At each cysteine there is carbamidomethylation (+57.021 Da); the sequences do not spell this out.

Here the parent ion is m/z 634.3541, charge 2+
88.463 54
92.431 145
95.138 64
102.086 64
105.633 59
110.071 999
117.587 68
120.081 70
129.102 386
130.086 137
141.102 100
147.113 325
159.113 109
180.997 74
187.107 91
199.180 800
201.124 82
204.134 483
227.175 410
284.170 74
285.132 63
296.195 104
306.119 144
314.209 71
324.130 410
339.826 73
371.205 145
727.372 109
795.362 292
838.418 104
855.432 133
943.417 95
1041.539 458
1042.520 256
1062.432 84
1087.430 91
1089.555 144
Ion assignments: 110.071 is imm(H), 129.102 is y1-H2O+, 130.086 is y1-NH3+, 147.113 is y1+, 159.113 is internal SV-CO, 187.107 is internal SV, 199.180 is a2+, 201.124 is internal LS, 227.175 is b2+, 284.170 is y2+, 296.195 is b3-H2O+, 314.209 is b3+, 371.205 is y3+, 727.372 is y6+, 838.418 is y7-NH3+, 855.432 is y7+, 1041.539 is y9+
Proposed peptides:
#1 ILSVQENISHK | 0.50
#2 LLSVQENISHK | 0.50
I/L variants: identical fragment masses.

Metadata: Conditions of this sample: organism: Helicobacter pylori. Enzymatic digestion was performed using trypsin.